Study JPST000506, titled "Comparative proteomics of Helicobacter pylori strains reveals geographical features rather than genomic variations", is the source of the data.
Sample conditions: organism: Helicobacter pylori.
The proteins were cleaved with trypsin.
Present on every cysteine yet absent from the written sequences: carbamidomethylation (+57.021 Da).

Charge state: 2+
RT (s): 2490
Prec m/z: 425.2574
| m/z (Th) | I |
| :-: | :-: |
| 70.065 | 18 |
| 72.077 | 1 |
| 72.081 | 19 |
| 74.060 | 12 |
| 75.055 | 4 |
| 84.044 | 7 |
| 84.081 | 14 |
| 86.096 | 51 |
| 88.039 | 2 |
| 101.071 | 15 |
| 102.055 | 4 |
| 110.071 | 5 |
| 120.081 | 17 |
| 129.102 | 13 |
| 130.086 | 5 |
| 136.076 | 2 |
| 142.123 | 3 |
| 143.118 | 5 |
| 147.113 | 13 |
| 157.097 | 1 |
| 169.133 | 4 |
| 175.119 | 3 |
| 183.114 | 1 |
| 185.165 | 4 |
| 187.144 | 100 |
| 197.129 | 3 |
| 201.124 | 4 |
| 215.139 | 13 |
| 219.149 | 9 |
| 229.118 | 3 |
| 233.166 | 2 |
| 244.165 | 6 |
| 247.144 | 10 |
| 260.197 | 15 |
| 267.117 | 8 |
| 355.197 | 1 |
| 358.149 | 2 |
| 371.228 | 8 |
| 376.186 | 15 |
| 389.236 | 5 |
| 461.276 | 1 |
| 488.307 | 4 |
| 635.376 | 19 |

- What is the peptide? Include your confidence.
  #1 TLFVEIK [99%]

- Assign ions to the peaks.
  72.081,V immonium
74.060,a1
84.044,E-H2O immonium
84.081,K-NH3 immonium
86.096,L/I immonium
102.055,E immonium
120.081,F immonium
129.102,y1-H2O
130.086,y1-NH3
147.113,y1
187.144,a2
197.129,b2-H2O
201.124,internal VE-CO
215.139,b2
219.149,internal FV-CO
229.118,internal VE
247.144,internal FV
260.197,y2
371.228,y3-H2O
376.186,internal FVE
389.236,y3
461.276,b4
488.307,y4
635.376,y5

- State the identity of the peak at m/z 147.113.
  m/z 147.113 is labelled y1, which refers to the last residue (K), charge 1+.

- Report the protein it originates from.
  Epoxyqueuosine reductase QueH (queH, O24926, Helicobacter pylori), residues 350 to 356.

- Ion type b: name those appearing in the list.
  b2 and b4.

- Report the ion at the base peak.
  At m/z 187.144: a2, corresponding to the first 2 residues (TL), charge 1+, minus CO.